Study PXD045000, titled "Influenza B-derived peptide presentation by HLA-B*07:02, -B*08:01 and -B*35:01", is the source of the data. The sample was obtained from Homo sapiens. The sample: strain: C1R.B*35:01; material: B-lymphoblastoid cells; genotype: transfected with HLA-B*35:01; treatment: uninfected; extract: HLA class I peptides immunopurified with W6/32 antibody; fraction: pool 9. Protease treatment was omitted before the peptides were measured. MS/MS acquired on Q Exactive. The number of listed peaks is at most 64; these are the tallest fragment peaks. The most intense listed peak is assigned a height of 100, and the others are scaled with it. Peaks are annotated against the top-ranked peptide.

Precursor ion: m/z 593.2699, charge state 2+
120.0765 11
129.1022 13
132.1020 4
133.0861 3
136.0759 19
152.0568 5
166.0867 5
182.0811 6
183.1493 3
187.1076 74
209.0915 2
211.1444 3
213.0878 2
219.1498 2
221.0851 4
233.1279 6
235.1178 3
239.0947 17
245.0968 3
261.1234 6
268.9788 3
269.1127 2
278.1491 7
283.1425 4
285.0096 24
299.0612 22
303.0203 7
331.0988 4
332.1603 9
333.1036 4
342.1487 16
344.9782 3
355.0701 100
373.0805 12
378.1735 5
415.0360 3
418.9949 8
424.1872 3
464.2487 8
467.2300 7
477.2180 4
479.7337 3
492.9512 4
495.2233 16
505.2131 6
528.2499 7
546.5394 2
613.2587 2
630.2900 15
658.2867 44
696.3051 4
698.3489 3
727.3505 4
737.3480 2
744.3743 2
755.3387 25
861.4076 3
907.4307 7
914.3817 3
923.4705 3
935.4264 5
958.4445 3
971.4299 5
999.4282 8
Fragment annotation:
m/z 187.1076: y2
m/z 528.2499: y5
m/z 261.1234: b2
m/z 424.1872: b3
m/z 495.2233: b4
m/z 658.2867: b5
m/z 755.3387: b6
m/z 999.4282: b8
m/z 464.2487: y5-CH4SO
m/z 698.3489: y7-CH4SO
m/z 477.2180: b4-H2O
m/z 935.4264: b8-CH4SO
m/z 233.1279: a2
m/z 467.2300: a4
m/z 630.2900: a5
m/z 971.4299: a8
m/z 332.1603: internal PYA
m/z 342.1487: internal PPM(ox)
m/z 505.2131: internal YPPM(ox)
m/z 136.0759: imm Y
Proposed sequence: YPYAYPPM(ox)PA
Conf.: confident
Formula: C58H76N10O15S
Calculated mass: 1184.5212 Da
Bonds covered: 6 of 9
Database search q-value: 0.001
Source protein: TNFAIP3-interacting protein 1 (TNIP1, Q15025)
Species: Homo sapiens